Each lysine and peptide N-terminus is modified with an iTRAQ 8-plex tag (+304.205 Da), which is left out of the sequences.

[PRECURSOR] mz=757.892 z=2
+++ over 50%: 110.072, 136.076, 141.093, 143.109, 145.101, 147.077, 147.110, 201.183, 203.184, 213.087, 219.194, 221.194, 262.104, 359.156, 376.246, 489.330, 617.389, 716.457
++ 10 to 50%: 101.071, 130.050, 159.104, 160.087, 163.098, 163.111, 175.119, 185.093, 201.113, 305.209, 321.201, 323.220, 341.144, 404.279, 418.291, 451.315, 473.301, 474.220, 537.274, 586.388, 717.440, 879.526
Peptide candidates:
1. AIQVYYNPDQ (0.99)
Chemical formula: C62[13C]7H103N16[15N]O21
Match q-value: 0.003
Measured neutral mass: 1513.769 Da
Peptide ends: one end was not made by the enzyme
Ion assignments: 147.08 -> y1, 262.10 -> y2, 359.16 -> y3, 376.25 -> b1, 489.33 -> b2, 617.39 -> b3, 716.46 -> b4, 879.53 -> b5, 130.05 -> y1-NH3, 341.14 -> y3-H2O, 101.07 -> imm(Q), 136.08 -> imm(Y)

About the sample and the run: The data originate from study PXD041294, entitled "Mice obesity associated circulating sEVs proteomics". Sample details: organism: Mus musculus; strain: C57BL/6; material: circulating small extracellular vesicles from blood; extract: ultracentrifugation-purified small extracellular vesicles, tryptic peptides; diet: control diet and high fat diet samples mixed (iTRAQ). The protein sample was treated with trypsin for digestion. The measurements were made on Q Exactive.